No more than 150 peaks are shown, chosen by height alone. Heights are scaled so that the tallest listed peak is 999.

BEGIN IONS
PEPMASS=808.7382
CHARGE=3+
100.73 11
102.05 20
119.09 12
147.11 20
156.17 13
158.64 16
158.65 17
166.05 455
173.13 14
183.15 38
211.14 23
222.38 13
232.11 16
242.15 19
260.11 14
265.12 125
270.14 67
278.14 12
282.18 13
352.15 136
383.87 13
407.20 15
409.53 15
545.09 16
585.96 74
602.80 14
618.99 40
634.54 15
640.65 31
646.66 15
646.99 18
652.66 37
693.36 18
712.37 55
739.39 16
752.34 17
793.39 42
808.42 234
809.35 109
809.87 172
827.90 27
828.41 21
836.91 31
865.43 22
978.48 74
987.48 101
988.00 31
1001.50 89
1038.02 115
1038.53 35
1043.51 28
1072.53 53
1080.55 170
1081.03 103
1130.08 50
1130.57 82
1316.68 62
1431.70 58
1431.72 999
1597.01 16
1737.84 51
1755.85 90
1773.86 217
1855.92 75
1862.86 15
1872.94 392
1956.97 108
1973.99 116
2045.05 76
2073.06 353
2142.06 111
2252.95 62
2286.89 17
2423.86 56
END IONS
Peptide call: RYC[+57.0215]VRPNSGIIDPGSTVTVSVM[+15.9949] (90%)
Modifications: carbamidomethylation on C3 and oxidation on M22
Monoisotopic mass: 2423.1937 Da
Explained intensity: 65%
Bonds covered: 10 of 21
Protein match: Vesicle-associated membrane protein-associated protein A (VAPA, Q9P0L0)
Precursor neutral mass: 2423.193 Da
Peptide ends: one end was not made by the enzyme
Stretches of unproven order: R1-I11, P13-G14
Explained peaks:
y1	166.05
y2	265.12
y3	352.15
b11	1316.68
b12	1431.72
b14++	793.39
b15++	836.91
b16	1773.86
b17	1872.94
b18	1973.99
b18++	987.48
b19	2073.06
b20++	1080.55
b21++	1130.08
y1-CH4SO	102.05
b15-H2O++	827.90
b16-H2O	1755.85
b17-NH3	1855.92
b18-NH3	1956.97
b18-H2O++	978.48
b20-H2O	2142.06
a19	2045.05
internal C[+57.0215]V-CO	232.11
internal C[+57.0215]V	260.11

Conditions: Derived from Homo sapiens. The study identifies interaction partners of the ER protein PDZD8 and of Protrudin (ZFYVE27) to characterise an ER–late endosome membrane contact site. Endogenous proteins were immunoprecipitated from crosslinked HCT116 cells with anti-PDZD8 or anti-Protrudin antibodies, or without antibody as control, in three biological replicates each, and analysed by label-free mass spectrometry. Sample details: strain: HCT116; material: cells; treatment: DSP crosslinking; extract: immunoprecipitation, on-bead tryptic digest. Digestion of the proteins employed trypsin. The measurements were made on Q Exactive Plus. Note that fragments of known charge are reported as if singly charged.